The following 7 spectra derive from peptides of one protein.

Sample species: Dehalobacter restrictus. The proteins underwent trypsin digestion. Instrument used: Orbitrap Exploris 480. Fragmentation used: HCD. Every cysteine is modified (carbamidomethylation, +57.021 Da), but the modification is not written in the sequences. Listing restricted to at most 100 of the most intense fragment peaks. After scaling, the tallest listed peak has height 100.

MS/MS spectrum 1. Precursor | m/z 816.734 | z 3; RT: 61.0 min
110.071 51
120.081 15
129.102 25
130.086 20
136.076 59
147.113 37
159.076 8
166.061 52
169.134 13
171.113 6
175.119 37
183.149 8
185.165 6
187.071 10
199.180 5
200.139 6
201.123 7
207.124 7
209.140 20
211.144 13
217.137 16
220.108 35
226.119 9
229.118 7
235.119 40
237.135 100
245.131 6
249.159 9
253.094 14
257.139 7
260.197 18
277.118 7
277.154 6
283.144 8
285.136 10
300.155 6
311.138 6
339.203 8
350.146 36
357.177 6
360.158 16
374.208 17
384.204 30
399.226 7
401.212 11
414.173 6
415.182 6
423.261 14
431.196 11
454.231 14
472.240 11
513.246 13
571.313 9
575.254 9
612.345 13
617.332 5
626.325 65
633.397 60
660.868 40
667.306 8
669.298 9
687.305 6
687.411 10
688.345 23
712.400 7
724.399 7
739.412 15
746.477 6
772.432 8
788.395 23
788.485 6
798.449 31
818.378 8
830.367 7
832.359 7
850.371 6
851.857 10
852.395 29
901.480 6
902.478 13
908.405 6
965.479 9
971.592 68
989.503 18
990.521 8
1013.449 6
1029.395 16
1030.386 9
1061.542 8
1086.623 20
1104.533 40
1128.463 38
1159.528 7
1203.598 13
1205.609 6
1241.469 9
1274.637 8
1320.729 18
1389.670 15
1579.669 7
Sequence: VHFESSYYDPHDPQIPLYIK (confident)
Fragment ions: 147.113 is y1 | 260.197 is y2 | 423.261 is y3 | 633.397 is y5 | 746.477 is y6 | 971.592 is y8 | 1086.623 is y9 | 612.345 is y10++ | 1320.729 is y11 | 660.868 is y11++ | 237.135 is b2 | 384.204 is b3 | 513.246 is b4 | 687.305 is b6 | 850.371 is b7 | 1013.449 is b8 | 1128.463 is b9 | 851.857 is b14++ | 908.405 is b15++ | 129.102 is y1-H2O | 130.086 is y1-NH3 | 669.298 is b6-H2O | 832.359 is b7-H2O | 209.140 is a2 | 183.149 is int IP-CO | 207.124 is int PH-CO | 211.144 is int IP | 226.119 is int PQ | 235.119 is int PH | 249.159 is int LY-CO | 253.094 is int HD | 257.139 is int HF-CO | 277.118 is int FE | 277.154 is int LY | 285.136 is int HF | 339.203 is int PQI | 350.146 is int DPH | 374.208 is int PLY | 454.231 is int DPQI | 575.254 is int PHDPQ | 688.345 is int PHDPQI | 712.400 is int PQIPLY | 110.071 is immonium H | 120.081 is immonium F | 136.076 is immonium Y

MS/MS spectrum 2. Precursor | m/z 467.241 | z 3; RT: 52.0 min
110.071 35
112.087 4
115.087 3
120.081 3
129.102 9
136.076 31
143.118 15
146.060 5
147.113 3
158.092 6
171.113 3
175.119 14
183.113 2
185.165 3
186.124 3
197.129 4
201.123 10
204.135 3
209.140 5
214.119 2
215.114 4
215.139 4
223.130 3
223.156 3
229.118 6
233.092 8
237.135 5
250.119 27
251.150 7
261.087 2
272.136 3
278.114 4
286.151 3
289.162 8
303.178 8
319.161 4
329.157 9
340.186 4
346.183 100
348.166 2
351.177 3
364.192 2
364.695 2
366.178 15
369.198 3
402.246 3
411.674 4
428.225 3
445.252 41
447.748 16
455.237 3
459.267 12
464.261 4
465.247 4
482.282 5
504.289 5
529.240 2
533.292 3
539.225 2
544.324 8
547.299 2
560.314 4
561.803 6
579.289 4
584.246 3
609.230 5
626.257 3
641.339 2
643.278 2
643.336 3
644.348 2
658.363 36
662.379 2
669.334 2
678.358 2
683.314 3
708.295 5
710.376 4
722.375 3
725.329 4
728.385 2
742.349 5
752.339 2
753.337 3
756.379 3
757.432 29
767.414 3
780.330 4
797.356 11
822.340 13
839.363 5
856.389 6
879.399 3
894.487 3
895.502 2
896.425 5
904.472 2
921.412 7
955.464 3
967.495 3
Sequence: NYDLHVNVVGGGR (confident)
Fragment ions: 175.119 is y1 | 289.162 is y3 | 346.183 is y4 | 445.252 is y5 | 223.130 is y5++ | 544.324 is y6 | 658.363 is y7 | 757.432 is y8 | 894.487 is y9 | 447.748 is y9++ | 504.289 is y10++ | 561.803 is y11++ | 643.336 is y12++ | 278.114 is b2 | 643.278 is b5 | 742.349 is b6 | 856.389 is b7 | 955.464 is b8 | 158.092 is y1-NH3 | 215.114 is y2-NH3 | 272.136 is y3-NH3 | 329.157 is y4-NH3 | 428.225 is y5-NH3 | 641.339 is y7-NH3 | 261.087 is b2-NH3 | 626.257 is b5-NH3 | 725.329 is b6-NH3 | 839.363 is b7-NH3 | 250.119 is a2 | 186.124 is int VN-CO | 201.123 is int DL-CO | 209.140 is int HV-CO | 214.119 is int VN | 223.156 is int LH-CO | 229.118 is int DL | 237.135 is int HV | 251.150 is int LH | 351.177 is int HVN | 366.178 is int DLH | 464.261 is int LHVN | 465.247 is int DLHV | 529.240 is int YDLH | 110.071 is immonium H | 112.087 is immonium R-NH3 | 136.076 is immonium Y

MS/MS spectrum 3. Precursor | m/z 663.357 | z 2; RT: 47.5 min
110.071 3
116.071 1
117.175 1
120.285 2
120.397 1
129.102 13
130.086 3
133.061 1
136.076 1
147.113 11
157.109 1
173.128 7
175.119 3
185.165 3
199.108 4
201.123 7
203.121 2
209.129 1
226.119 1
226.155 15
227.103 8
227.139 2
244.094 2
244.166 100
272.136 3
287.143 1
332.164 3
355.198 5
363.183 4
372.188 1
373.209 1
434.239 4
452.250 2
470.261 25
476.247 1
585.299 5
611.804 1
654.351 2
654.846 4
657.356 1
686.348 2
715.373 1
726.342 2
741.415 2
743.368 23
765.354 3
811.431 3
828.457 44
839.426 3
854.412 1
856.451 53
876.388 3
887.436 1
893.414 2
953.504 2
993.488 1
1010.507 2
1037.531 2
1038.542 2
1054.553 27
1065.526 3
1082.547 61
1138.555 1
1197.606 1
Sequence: RDLAETGIPEPK (confident)
Fragment ions: 147.113 is y1 | 244.166 is y2 | 373.209 is y3 | 470.261 is y4 | 741.415 is y7 | 272.136 is b2 | 585.299 is b5 | 686.348 is b6 | 743.368 is b7 | 372.188 is b7++ | 856.451 is b8 | 953.504 is b9 | 1082.547 is b10 | 129.102 is y1-H2O | 130.086 is y1-NH3 | 226.155 is y2-H2O | 227.139 is y2-NH3 | 355.198 is y3-H2O | 452.250 is y4-H2O | 726.342 is b7-NH3 | 363.183 is b7-H2O++ | 839.426 is b8-NH3 | 1065.526 is b10-NH3 | 715.373 is a7 | 828.457 is a8 | 1054.553 is a10 | 654.351 is prec-H2O++ | 654.846 is prec-NH3++ | 199.108 is int PE-CO | 227.103 is int PE

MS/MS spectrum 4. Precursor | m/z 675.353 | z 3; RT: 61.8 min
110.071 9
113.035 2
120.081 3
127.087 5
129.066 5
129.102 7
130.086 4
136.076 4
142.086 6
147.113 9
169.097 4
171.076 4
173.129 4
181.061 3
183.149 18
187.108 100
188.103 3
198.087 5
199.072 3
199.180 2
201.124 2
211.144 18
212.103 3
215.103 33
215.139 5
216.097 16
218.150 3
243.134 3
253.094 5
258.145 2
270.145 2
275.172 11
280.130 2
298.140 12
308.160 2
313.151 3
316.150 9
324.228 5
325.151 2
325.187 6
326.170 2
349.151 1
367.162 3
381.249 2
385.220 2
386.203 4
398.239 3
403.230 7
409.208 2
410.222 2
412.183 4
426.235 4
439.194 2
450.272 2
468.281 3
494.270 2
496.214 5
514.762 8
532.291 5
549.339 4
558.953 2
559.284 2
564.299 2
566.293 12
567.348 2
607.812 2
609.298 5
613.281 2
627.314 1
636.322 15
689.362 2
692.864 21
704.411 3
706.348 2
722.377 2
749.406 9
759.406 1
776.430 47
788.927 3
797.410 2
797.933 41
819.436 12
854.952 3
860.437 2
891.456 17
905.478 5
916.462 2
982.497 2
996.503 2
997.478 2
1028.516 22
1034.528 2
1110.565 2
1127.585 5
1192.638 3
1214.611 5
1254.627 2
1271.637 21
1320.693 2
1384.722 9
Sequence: DVTNPLLGSVHDPIYQGAK (confident)
Fragment ions: 147.113 is y1 | 218.150 is y2 | 275.172 is y3 | 403.230 is y4 | 566.293 is y5 | 776.430 is y7 | 891.456 is y8 | 1028.516 is y9 | 514.762 is y9++ | 1127.585 is y10 | 564.299 is y10++ | 1214.611 is y11 | 607.812 is y11++ | 1271.637 is y12 | 636.322 is y12++ | 1384.722 is y13 | 692.864 is y13++ | 749.406 is y14++ | 797.933 is y15++ | 854.952 is y16++ | 905.478 is y17++ | 215.103 is b2 | 316.150 is b3 | 129.102 is y1-H2O | 130.086 is y1-NH3 | 201.124 is y2-NH3 | 258.145 is y3-NH3 | 385.220 is y4-H2O | 386.203 is y4-NH3 | 759.406 is y7-NH3 | 1110.565 is y10-NH3 | 627.314 is y12-H2O++ | 788.927 is y15-H2O++ | 298.140 is b3-H2O | 412.183 is b4-H2O | 187.108 is a2 | 129.066 is int GA | 183.149 is int PL-CO | 188.103 is int TN-CO | 198.087 is int TN-H2O | 211.144 is int PL | 212.103 is int NP | 216.097 is int TN | 253.094 is int HD | 313.151 is int TNP | 324.228 is int PLL | 325.187 is int NPL | 326.170 is int DPI | 349.151 is int YQG | 381.249 is int PLLG | 426.235 is int TNPL | 439.194 is int SVHD | 468.281 is int PLLGS | 559.284 is int PIYQG | 567.348 is int PLLGSV | 110.071 is immonium H | 136.076 is immonium Y

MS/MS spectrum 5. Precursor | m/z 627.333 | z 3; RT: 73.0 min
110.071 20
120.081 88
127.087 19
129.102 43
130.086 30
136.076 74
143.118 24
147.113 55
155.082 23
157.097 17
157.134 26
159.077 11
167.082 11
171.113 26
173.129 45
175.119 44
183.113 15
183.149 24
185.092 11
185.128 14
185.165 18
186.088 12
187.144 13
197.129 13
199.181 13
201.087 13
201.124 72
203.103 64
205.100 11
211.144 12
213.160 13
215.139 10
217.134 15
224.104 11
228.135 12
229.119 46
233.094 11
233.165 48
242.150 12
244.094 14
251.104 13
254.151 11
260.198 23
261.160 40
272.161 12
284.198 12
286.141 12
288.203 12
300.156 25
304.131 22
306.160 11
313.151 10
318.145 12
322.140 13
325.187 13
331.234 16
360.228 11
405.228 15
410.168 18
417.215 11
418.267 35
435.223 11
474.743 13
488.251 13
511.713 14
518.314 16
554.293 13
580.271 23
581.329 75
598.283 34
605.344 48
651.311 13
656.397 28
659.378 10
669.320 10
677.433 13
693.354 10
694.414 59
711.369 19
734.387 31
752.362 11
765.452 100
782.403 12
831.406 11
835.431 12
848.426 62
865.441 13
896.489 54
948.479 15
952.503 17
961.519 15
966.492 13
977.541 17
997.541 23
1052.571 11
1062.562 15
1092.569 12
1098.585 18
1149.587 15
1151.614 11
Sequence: IDGPSAGLATTMAIYSALK (confident)
Fragment ions: 147.113 is y1 | 260.198 is y2 | 331.234 is y3 | 418.267 is y4 | 581.329 is y5 | 694.414 is y6 | 765.452 is y7 | 896.489 is y8 | 997.541 is y9 | 1098.585 is y10 | 229.119 is b2 | 286.141 is b3 | 598.283 is b7 | 711.369 is b8 | 782.403 is b9 | 129.102 is y1-H2O | 130.086 is y1-NH3 | 1151.614 is y11-H2O | 580.271 is b7-H2O | 693.354 is b8-H2O | 865.441 is b10-H2O | 966.492 is b11-H2O | 201.124 is a2 | 242.150 is int AGL | 254.151 is int SAL-H2O | 272.161 is int SAL | 304.131 is int TMA | 313.151 is int GPSA | 322.140 is int YSA | 417.215 is int TMAI | 435.223 is int AIYS | 136.076 is immonium Y
Probably co-isolated: IFVAEVASTLNESLVMR/3 at m/z 627.01, with 175.119 is y1 | 261.160 is b2 | 306.160 is y2 | 360.228 is b3 | 405.228 is y3 | 518.314 is y4 | 605.344 is y5 | 659.378 is b6 | 734.387 is y6 | 848.426 is y7 | 961.519 is y8 | 1062.562 is y9

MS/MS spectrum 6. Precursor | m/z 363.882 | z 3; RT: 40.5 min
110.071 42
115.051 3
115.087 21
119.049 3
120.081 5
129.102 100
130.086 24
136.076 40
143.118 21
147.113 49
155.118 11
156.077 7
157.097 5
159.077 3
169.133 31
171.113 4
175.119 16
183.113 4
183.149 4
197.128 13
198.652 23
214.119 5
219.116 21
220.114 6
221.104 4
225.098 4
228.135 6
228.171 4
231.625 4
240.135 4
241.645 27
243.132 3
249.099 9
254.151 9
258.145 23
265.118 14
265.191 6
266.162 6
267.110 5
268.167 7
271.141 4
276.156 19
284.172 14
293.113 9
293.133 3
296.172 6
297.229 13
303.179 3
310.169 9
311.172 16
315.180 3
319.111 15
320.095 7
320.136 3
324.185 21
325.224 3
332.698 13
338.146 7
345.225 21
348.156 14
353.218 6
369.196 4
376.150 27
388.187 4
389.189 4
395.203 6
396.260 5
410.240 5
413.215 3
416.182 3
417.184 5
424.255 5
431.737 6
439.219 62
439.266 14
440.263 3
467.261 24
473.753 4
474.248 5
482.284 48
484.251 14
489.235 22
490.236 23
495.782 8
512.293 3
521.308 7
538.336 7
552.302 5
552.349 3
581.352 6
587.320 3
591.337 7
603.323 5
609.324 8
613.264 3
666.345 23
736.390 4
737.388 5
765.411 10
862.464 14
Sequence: VKPVGGIYEK (confident)
Fragment ions: 147.113 is y1 | 276.156 is y2 | 439.219 is y3 | 220.114 is y3++ | 552.302 is y4 | 609.324 is y5 | 666.345 is y6 | 765.411 is y7 | 862.464 is y8 | 431.737 is y8++ | 495.782 is y9++ | 228.171 is b2 | 325.224 is b3 | 538.336 is b6 | 129.102 is y1-H2O | 130.086 is y1-NH3 | 258.145 is y2-H2O | 521.308 is b6-NH3 | 297.229 is a3 | 214.119 is int VGG | 228.135 is int GGI | 254.151 is int PVG | 311.172 is int PVGG | 424.255 is int PVGGI | 587.320 is int PVGGIY | 136.076 is immonium Y

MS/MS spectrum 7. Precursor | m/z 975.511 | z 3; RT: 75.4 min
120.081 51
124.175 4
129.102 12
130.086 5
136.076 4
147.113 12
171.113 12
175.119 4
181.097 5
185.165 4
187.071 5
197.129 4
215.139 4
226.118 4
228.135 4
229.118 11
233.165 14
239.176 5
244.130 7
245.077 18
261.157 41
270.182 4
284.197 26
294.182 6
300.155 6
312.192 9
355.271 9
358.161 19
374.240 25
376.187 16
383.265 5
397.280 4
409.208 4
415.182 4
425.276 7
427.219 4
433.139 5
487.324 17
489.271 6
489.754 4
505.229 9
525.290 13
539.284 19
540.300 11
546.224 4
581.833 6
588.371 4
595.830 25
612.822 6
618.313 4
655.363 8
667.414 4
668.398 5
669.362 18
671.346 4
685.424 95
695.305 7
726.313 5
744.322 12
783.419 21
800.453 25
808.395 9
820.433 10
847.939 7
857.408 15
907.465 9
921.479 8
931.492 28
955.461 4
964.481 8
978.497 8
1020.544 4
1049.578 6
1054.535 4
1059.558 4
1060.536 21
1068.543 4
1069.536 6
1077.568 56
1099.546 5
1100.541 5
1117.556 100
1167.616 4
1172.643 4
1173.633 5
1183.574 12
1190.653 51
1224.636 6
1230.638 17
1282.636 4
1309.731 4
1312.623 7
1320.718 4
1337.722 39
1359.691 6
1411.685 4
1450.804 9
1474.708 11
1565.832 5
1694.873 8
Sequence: LGLVNDAHTGVLFIDEIGEMDPTLLNK (confident)
Fragment ions: 147.113 is y1 | 261.157 is y2 | 374.240 is y3 | 487.324 is y4 | 588.371 is y5 | 685.424 is y6 | 800.453 is y7 | 931.492 is y8 | 1060.536 is y9 | 1117.556 is y10 | 1230.638 is y11 | 1359.691 is y12 | 1474.708 is y13 | 171.113 is b2 | 284.197 is b3 | 383.265 is b4 | 820.433 is b8 | 921.479 is b9 | 978.497 is b10 | 489.754 is b10++ | 1077.568 is b11 | 539.284 is b11++ | 1190.653 is b12 | 595.830 is b12++ | 1337.722 is b13 | 669.362 is b13++ | 1450.804 is b14 | 1565.832 is b15 | 783.419 is b15++ | 1694.873 is b16 | 847.939 is b16++ | 129.102 is y1-H2O | 130.086 is y1-NH3 | 244.130 is y2-NH3 | 667.414 is y6-H2O | 668.398 is y6-NH3 | 1099.546 is y10-H2O | 671.346 is y12-H2O++ | 1059.558 is b11-H2O | 1172.643 is b12-H2O | 1173.633 is b12-NH3 | 355.271 is a4 | 1049.578 is a11 | 1309.731 is a13 | 187.071 is int DA | 197.129 is int TL-H2O | 215.139 is int TL | 228.135 is int LN | 229.118 is int ID | 245.077 is int DE | 270.182 is int GLV | 294.182 is int PTL-H2O | 300.155 is int EIG | 312.192 is int PTL | 358.161 is int IDE | 376.187 is int FID | 415.182 is int DEIG | 425.276 is int PTLL | 427.219 is int DPTL | 433.139 is int GEMD | 489.271 is int LFID | 505.229 is int FIDE | 120.081 is immonium F | 1100.541 is y10-H2O M+1

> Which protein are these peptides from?
endopeptidase La (lonC, A0A857DKA6).

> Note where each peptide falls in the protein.
DVTNPLLGSVHDPIYQGAK (254-272), RDLAETGIPEPK (273-284), LGLVNDAHTGVLFIDEIGEMDPTLLNK (285-311), VHFESSYYDPHDPQIPLYIK (321-340), NYDLHVNVVGGGR (532-544), IDGPSAGLATTMAIYSALK (545-563), VKPVGGIYEK (583-592).

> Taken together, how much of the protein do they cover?
The peptides include 120 of the 638 residues of the protein (19%).